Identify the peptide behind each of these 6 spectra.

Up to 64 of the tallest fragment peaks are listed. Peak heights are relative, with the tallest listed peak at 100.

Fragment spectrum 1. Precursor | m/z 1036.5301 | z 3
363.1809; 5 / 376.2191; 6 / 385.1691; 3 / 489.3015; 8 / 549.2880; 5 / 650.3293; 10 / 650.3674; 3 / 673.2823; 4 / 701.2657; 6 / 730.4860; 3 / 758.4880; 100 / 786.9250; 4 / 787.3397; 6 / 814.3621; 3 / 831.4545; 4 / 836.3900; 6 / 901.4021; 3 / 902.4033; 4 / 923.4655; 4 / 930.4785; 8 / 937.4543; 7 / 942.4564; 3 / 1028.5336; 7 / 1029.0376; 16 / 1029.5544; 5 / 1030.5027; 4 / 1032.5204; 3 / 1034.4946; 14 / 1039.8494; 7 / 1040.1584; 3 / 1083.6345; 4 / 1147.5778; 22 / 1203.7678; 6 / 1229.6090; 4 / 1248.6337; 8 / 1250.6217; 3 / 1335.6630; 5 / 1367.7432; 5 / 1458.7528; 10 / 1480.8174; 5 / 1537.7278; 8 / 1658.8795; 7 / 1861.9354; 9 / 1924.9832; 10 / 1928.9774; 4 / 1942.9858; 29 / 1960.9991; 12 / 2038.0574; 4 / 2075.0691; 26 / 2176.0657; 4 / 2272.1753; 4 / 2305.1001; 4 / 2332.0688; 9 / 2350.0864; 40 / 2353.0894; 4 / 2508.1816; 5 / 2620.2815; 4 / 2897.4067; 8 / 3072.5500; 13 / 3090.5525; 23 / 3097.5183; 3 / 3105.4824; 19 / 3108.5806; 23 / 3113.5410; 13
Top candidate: LVYLLRPPMTNC[Carbamidomethyl]ISNSTLPTGETSVDTK 0.99
Modifications: carbamidomethylation on C12
Elemental formula: C134H223N35O45S2
Cleavages seen: 15 of 27
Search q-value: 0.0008
Explained peaks: b6 758.4880, y22 2350.0864, b17-H2O 1942.9858, y11 1147.5778, b18-NH3²⁺ 1029.0376, y10 1034.4946, b17 1960.9991, b12 1458.7528, y6 650.3293, y22-H2O 2332.0688, b4 489.3015, y12 1248.6337, b16²⁺ 930.4785, y9 937.4543, b14 1658.8795, b18-H2O²⁺ 1028.5336, b3 376.2191, y8 836.3900, y3 363.1809, y5 549.2880, y13 1335.6630, b22²⁺ 1229.6090, b20 2272.1753, b9 1083.6345, internal PTGE 385.1691

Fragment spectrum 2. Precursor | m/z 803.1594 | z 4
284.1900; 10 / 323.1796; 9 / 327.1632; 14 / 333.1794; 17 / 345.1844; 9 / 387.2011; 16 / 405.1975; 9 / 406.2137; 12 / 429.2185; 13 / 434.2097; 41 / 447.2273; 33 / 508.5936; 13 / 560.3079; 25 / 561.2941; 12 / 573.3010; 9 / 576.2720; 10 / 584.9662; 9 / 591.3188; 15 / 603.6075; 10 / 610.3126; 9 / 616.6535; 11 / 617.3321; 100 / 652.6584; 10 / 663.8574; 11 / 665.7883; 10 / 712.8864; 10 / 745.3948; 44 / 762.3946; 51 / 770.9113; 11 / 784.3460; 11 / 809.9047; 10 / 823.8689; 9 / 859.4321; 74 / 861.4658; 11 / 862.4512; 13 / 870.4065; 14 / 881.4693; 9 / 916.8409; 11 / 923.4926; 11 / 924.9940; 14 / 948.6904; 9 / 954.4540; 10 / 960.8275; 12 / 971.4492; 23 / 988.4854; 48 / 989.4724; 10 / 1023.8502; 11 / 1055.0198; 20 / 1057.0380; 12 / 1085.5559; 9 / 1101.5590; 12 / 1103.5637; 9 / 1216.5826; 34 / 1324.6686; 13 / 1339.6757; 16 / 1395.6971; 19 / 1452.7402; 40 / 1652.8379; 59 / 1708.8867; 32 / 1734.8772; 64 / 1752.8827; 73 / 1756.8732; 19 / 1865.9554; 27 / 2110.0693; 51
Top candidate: GAPAHPGLAELGHMLAQTLQDLENQGINTGR 0.90
Modifications: none
Elemental formula: C136H221N43O45S
Cleavages seen: 15 of 30
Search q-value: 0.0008
Explained peaks: y6 617.3321, y8 859.4321, b18 1752.8827, b18-H2O 1734.8772, b16²⁺ 762.3946, y9 988.4854, y7 745.3948, b5 434.2097, b15 1452.7402, y11 1216.5826, y4 447.2273, b19 1865.9554, y5 560.3079, y9-NH3 971.4492, b21²⁺ 1055.0198, y3 333.1794, b14 1339.6757, b16³⁺ 508.5936, y4-H2O 429.2185, y10 1101.5590, a5 406.2137, b18³⁺ 584.9662

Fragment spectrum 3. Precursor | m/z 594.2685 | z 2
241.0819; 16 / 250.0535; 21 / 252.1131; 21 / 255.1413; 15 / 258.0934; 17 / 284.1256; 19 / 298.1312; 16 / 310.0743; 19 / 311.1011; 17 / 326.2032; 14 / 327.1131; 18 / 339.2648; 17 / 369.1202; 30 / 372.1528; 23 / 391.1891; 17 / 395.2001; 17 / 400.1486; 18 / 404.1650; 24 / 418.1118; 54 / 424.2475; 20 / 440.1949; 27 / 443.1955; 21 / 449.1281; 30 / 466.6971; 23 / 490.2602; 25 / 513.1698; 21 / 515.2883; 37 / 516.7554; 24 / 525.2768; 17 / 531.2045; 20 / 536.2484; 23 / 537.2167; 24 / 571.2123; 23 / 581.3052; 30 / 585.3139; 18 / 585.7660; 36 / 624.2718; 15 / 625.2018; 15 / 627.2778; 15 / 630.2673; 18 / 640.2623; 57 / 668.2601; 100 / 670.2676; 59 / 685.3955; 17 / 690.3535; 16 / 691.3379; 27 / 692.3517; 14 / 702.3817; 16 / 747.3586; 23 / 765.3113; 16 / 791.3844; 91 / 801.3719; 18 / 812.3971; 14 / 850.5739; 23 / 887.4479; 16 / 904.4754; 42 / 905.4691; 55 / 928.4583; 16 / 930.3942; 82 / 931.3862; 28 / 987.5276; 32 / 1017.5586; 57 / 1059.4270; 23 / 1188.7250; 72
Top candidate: KEPC[Carbamidomethyl]C[Carbamidomethyl]LHPF 0.90
Modifications: carbamidomethylation on C4 and carbamidomethylation on C5
Elemental formula: C52H78N14O14S2
Cleavages seen: 2 of 8
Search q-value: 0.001
Explained peaks: y7 930.3942, prec-NH3²⁺ 585.7660, y8 1059.4270

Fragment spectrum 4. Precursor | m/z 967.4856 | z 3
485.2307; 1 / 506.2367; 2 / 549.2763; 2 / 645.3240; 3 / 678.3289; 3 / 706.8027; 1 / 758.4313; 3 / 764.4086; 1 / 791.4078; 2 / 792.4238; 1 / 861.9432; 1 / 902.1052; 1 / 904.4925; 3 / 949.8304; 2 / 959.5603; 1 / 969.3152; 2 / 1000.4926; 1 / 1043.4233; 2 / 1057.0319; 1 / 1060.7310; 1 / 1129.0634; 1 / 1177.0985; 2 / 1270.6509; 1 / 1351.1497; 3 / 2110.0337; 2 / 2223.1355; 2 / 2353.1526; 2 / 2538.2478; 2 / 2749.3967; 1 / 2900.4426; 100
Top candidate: AKYWELIYEDC[Carbamidomethyl]MDLIAKLPC[Carbamidomethyl]VAAK 0.90
Modifications: carbamidomethylation on C11 and carbamidomethylation on C20
Elemental formula: C132H206N30O37S3
Cleavages seen: 8 of 23
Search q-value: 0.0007
Explained peaks: prec 2900.4426, y22²⁺ 1351.1497, b5 678.3289, b7 904.4925, y7 758.4313, y18 2110.0337, b4 549.2763, y19 2223.1355, b19 2353.1526, y21 2538.2478, b6 791.4078, b19²⁺ 1177.0985

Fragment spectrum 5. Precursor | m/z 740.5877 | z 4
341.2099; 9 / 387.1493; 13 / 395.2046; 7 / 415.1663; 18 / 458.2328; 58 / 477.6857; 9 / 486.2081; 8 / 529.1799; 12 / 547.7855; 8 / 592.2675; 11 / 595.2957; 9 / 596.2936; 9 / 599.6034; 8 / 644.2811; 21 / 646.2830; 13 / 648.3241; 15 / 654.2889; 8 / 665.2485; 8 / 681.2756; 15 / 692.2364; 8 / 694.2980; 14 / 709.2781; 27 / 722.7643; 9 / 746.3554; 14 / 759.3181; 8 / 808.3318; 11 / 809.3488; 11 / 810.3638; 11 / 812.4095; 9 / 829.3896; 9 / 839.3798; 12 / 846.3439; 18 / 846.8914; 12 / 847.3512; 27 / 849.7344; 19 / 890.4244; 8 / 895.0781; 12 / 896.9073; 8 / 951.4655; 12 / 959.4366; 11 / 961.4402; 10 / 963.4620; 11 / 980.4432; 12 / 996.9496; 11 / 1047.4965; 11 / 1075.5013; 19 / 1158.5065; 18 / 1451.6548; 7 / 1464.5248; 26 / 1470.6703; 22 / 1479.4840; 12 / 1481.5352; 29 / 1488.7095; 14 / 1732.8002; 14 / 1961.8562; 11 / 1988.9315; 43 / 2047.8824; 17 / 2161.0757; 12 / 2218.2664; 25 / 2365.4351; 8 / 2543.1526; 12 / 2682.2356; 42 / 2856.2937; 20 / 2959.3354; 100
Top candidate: NYHMYVYPVHWQFNELDQHPADR 0.90
Modifications: none
Elemental formula: C136H183N37O37S
Cleavages seen: 9 of 22
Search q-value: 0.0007
Explained peaks: prec 2959.3354, y4 458.2328, y16 1988.9315, y21 2682.2356, b5 709.2781, b10-NH3²⁺ 644.2811, b3 415.1663, internal PVHWQ 648.3241, y8 951.4655, b4-NH3 529.1799, b6 808.3318, y5 595.2957, b7-NH3²⁺ 477.6857, b5-NH3 692.2364, y14²⁺ 896.9073, b7²⁺ 486.2081, y12-H2O 1451.6548

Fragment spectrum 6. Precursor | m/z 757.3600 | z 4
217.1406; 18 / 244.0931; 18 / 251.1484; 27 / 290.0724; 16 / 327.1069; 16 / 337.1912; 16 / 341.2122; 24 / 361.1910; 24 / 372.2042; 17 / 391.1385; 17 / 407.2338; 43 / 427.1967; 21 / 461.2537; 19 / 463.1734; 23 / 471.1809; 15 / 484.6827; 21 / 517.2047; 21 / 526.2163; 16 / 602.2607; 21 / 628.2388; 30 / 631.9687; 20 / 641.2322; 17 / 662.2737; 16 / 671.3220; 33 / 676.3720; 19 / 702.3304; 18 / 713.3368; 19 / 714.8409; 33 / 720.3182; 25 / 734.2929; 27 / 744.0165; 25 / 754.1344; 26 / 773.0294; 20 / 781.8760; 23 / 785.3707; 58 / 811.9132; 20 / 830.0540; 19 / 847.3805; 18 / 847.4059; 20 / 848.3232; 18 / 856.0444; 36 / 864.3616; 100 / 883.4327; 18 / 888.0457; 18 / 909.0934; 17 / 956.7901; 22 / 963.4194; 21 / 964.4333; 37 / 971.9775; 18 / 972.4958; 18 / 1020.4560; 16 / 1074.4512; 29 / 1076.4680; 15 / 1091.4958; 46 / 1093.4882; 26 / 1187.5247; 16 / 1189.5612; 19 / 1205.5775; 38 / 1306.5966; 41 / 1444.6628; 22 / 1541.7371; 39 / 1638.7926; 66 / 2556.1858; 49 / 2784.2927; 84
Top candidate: EILDAMNRDC[Carbamidomethyl]GIPLSHLQVDGGMTNNR 0.90
Modifications: carbamidomethylation on C10
Elemental formula: C123H204N40O43S3
Cleavages seen: 10 of 26
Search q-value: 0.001
Explained peaks: y8 864.3616, y25 2784.2927, y15 1638.7926, y21³⁺ 785.3707, y23 2556.1858, y10 1091.4958, y14 1541.7371, y12²⁺ 671.3220, y13²⁺ 714.8409, y10-NH3 1074.4512, y9 963.4194, internal PLSHLQ 676.3720, y11-NH3 1187.5247

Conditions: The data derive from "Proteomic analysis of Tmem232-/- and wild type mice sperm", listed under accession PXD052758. Source species: Mus musculus. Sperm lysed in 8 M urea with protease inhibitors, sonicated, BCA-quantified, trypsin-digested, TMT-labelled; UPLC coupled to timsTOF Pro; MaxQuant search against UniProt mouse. The sample was digested using trypsin. Instrument | timsTOF Pro. Fragment m/z values are singly charged equivalents where a charge could be assigned, and as recorded otherwise.